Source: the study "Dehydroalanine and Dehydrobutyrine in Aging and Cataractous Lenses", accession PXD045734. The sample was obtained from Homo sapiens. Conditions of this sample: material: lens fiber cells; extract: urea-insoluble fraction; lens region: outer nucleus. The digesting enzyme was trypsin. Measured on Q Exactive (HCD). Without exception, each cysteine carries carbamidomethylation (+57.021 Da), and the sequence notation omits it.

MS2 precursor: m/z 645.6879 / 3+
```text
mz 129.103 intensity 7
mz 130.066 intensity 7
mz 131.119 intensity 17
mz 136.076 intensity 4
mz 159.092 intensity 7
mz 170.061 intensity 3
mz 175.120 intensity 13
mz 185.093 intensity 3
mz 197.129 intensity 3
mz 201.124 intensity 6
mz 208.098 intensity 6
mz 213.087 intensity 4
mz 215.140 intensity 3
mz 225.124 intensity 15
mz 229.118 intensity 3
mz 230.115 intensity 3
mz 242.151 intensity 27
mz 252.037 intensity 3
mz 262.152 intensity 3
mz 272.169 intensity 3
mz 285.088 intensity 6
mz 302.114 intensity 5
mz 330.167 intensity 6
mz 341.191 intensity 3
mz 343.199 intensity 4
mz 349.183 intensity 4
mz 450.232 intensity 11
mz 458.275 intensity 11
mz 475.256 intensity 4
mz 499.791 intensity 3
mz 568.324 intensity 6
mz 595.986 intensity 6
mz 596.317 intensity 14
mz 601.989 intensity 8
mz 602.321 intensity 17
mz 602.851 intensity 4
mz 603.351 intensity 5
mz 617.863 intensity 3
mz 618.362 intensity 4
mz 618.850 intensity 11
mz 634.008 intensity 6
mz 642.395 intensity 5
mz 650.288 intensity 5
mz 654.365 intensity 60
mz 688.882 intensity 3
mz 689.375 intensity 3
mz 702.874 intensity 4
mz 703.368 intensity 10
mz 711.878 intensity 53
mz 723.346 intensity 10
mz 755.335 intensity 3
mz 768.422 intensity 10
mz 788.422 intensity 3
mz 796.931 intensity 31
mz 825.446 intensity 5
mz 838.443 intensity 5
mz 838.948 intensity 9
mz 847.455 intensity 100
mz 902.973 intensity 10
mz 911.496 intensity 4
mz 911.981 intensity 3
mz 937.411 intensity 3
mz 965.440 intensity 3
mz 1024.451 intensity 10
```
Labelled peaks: y1 at 175.120, int. PV at 197.129, int. LD-CO at 201.124, b2-NH3 at 225.124, int. LD at 229.118, int. QT at 230.115, b2 at 242.151, y2 at 262.152, b3 at 343.199, y4 at 458.275, y9²⁺ at 499.791, y10²⁺ at 568.324, y11²⁺ at 618.850, y6 at 642.395, y12²⁺ at 654.365, y13-H2O²⁺ at 702.874, y13-NH3²⁺ at 703.368, y13²⁺ at 711.878, y14²⁺ at 768.422, y15-NH3²⁺ at 788.422, y15²⁺ at 796.931, y16-H2O²⁺ at 838.443, y16-NH3²⁺ at 838.948, y16²⁺ at 847.455, y17-NH3²⁺ at 902.973
Sequence: IQTGLDATHAERAIPVSR, 99%
Modified residues: none | Chemical formula: C82H139N27O27 | Calculated monoisotopic mass: 1934.0334 Da | Mass error: +4.4 ppm | Intensity explained: 65% | Bond coverage: 12 of 17 | Organism: Homo sapiens | Observed mass: 1934.042 Da | Stretches of unproven order: I1-Q2, A10-R12, A13-I14, P15-V16